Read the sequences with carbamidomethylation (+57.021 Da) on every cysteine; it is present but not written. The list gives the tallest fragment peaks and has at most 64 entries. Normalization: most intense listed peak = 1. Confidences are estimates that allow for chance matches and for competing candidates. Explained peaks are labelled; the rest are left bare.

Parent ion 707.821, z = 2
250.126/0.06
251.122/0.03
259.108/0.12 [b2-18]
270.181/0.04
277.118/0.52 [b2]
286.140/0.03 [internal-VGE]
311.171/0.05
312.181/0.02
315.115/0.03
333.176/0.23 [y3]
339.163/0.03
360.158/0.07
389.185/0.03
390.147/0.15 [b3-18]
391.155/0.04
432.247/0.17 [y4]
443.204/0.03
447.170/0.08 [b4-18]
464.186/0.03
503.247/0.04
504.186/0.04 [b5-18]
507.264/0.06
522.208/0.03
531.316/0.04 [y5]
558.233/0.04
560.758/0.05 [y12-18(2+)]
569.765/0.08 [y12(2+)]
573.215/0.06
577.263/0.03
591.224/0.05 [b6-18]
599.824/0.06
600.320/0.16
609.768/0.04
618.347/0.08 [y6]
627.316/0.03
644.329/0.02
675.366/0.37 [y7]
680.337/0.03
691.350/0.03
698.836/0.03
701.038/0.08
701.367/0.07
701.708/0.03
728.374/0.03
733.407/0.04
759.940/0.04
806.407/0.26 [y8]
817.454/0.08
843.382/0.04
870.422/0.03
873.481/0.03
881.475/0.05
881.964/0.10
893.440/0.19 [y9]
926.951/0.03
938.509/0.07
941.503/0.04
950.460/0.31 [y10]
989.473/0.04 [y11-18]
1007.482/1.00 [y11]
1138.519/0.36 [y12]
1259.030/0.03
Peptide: EFMGGSMGSVVGEK
Probability: 0.99
Mods: none
Theoretical neutral mass: 1413.6268 Da
Bonds covered: 10 of 13
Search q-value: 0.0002
Organism: Myxococcus xanthus
Cleavage: one end was not made by the enzyme
Residues whose order the peaks leave open: E1-F2, G12-K14

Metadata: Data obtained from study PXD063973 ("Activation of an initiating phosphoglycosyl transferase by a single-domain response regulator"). In terms of species, the sample is from Myxococcus xanthus DK 1622. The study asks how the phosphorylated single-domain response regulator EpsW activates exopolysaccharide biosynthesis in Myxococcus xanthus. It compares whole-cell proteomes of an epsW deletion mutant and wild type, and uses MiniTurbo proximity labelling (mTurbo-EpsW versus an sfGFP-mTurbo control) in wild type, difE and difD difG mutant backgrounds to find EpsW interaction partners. The digesting enzyme was trypsin. MS2 spectra: HCD, acquired on Orbitrap Exploris 480.